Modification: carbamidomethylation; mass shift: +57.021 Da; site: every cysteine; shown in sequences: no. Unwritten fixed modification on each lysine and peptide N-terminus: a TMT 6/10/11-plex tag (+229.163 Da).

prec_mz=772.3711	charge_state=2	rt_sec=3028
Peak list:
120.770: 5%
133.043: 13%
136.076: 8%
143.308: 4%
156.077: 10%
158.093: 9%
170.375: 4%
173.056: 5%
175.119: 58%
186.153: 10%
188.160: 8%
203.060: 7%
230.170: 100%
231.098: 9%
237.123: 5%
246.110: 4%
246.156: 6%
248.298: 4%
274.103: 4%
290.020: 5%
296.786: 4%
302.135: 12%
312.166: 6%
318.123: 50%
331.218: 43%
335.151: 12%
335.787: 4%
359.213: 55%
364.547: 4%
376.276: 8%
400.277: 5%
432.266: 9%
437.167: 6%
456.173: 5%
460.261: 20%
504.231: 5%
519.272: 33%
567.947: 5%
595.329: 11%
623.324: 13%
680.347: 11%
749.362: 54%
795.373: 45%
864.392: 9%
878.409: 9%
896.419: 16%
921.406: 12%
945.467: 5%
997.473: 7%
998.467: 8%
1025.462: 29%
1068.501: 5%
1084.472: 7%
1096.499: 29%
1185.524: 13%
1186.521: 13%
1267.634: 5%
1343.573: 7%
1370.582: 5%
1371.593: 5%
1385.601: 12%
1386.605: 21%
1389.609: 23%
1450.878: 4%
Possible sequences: {"ETYGDTEAICR": 0.99}
Mods: only the fixed ones
Formula: C61[13C]4H103N16[15N]O24S
Calculated monoisotopic mass: 1542.7187 Da
Error: +5.8 ppm
Bonds covered: 10 of 10
Protein: Plasma membrane calcium-transporting ATPase 2 (Atp2b2, Q9R0K7)
Position in protein: 48-58
Precursor neutral mass: 1542.728 Da
Labelled peaks: 133.043 is imm. C(cam); 136.076 is imm. Y; 158.093 is y1-NH3; 173.056 is int GD; 175.119 is y1; 230.170 is intact tag; 231.098 is int TE; 274.103 is int GDT; 302.135 is int TEA; 318.123 is y2-NH3; 331.218 is a1; 335.151 is y2; 359.213 is b1; 432.266 is a2; 437.167 is int TYGD; 460.261 is b2; 519.272 is y4; 595.329 is a3; 623.324 is b3; 680.347 is b4; 749.362 is y6; 795.373 is b5; 864.392 is y7; 878.409 is b6-H2O; 896.419 is b6; 921.406 is y8; 997.473 is a7; 1025.462 is b7; 1068.501 is a8; 1084.472 is y9; 1096.499 is b8; 1185.524 is y10; 1186.521 is y10 isotope

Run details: The sample material stems from Mus musculus. The sample: material: spinal cord, Triton X-100 insoluble fraction; extract: 0.5% Triton X-100 insoluble fraction. The protease here was trypsin. Instrument = Orbitrap Fusion Lumos.